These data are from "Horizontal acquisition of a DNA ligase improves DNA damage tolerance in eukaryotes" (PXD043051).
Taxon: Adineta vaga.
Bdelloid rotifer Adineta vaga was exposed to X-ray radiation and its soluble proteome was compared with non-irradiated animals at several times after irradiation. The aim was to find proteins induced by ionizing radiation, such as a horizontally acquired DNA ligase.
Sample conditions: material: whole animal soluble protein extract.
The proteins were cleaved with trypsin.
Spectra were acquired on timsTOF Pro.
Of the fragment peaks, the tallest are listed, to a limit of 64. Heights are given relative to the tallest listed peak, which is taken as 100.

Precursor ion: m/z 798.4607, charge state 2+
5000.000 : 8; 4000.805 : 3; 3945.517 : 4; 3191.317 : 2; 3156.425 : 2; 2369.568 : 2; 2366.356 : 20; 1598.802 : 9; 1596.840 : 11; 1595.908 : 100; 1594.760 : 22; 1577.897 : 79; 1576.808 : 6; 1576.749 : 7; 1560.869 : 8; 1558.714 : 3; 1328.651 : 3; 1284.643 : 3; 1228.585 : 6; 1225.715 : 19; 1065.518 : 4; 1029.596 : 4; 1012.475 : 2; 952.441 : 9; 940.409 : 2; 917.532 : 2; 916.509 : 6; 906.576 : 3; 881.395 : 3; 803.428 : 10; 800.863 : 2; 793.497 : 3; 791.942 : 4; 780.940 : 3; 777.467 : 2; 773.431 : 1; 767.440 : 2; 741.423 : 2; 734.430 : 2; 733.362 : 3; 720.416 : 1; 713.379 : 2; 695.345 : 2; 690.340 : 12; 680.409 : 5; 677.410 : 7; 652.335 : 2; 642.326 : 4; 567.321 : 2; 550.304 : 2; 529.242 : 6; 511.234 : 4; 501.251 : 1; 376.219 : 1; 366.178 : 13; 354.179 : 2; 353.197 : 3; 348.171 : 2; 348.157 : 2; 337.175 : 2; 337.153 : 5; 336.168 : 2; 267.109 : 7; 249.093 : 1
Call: QNKPVLLIGEQGTAK
Confidence in the match: confident, 99%
Competing matches: n/a
Modifications: none
Calculated mass: 1594.9043 Da
Precursor mass error: +1.6 ppm
Matched intensity: 38%
Cleavages seen: 8 of 14
Peak identities:
- b3-H2O, 353.197
- b3-NH3, 354.179
- y4, 376.219
- b5-NH3, 550.304
- b5, 567.321
- y13++, 677.410
- b6, 680.409
- y7, 690.340
- y14++, 734.430
- b7, 793.497
- y8, 803.428
- b8, 906.576
- y9, 916.509
- y10, 1029.596
- y12, 1225.715
- parent, 1595.908